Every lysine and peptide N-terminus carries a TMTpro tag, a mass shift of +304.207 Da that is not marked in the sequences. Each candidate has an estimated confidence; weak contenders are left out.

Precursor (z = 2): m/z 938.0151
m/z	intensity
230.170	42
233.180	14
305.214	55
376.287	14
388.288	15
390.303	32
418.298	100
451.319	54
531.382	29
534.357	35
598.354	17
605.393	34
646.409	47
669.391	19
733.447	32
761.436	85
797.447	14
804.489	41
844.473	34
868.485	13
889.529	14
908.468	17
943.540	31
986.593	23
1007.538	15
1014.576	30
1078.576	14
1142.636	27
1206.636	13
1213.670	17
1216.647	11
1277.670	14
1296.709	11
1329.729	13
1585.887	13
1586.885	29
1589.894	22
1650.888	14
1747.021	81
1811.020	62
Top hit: LIDDM[+15.9949]VAQAM[+15.9949]K, probability 0.99
Formula: C68[13C]14H141N15[15N]4O25S2
Calculated monoisotopic mass: 1874.0139 Da
Error: +1.0 ppm
Cleavages seen: 10 of 10
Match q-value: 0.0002
Source protein: Isocitrate dehydrogenase [NADP] cytoplasmic (Idh1, O88844)
Residues: 250-260
Species: Mus musculus
Stretches of unproven order: none
Assignments: [(305.214, "whole tag"), (390.303, "a1"), (418.298, "b1"), (451.319, "y1"), (531.382, "b2"), (534.357, "y2-CH4SO"), (598.354, "y2"), (605.393, "y3-CH4SO"), (646.409, "b3"), (669.391, "y3"), (733.447, "y4-CH4SO"), (761.436, "b4"), (797.447, "y4"), (804.489, "y5-CH4SO"), (844.473, "b5-CH4SO"), (868.485, "y5"), (908.468, "b5"), (943.540, "b6-CH4SO"), (1007.538, "b6"), (1014.576, "b7-CH4SO"), (1078.576, "b7"), (1142.636, "b8-CH4SO"), (1206.636, "b8"), (1213.670, "b9-CH4SO"), (1277.670, "b9")]

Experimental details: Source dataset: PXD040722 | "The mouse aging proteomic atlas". The sample is from Mus musculus. Experimental condition: strain: C57BL/6J; genotype: wild type; mixed in run: ages 6, 15, 24 and 30 months. The proteins had been digested by trypsin. The experiment used Orbitrap Fusion Lumos as its mass spectrometer.